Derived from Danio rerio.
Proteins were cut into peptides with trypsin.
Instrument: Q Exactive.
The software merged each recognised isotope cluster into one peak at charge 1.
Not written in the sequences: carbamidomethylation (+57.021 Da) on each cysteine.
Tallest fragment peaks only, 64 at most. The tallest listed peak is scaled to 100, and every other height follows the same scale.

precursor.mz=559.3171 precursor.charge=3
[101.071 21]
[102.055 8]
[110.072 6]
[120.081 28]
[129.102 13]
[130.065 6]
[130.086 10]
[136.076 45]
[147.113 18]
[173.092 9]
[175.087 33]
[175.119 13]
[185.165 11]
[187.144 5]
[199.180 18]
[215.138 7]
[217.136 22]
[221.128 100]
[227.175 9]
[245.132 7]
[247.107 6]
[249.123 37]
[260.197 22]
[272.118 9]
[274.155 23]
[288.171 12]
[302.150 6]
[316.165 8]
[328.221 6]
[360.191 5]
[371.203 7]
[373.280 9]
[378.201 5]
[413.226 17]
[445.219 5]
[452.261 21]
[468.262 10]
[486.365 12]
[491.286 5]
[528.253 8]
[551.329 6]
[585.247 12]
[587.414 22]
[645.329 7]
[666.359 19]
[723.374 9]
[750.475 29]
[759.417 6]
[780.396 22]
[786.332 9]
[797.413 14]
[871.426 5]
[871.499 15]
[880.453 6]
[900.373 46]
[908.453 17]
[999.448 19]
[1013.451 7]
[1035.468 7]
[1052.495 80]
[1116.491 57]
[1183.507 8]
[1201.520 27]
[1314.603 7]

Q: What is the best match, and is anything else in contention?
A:
  EAIRVDGGQYTLLLK (confident)

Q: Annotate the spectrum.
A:
y1 147.113
y2 260.197
y3 373.280
y3++ 187.144
y4 486.365
y5 587.414
y6 750.475
y1-H2O 129.102
y1-NH3 130.086
b4-H2O 452.261
b5-H2O 551.329
b6-H2O 666.359
b7-H2O 723.374
b8-H2O 780.396
b9-H2O 908.453
a1 102.055
a2 173.092
internal TLL 328.221
internal YTL-H2O 360.191
internal RVD 371.203
internal YTL 378.201
internal YTLL 491.286
imm. Q 101.071
imm. Y 136.076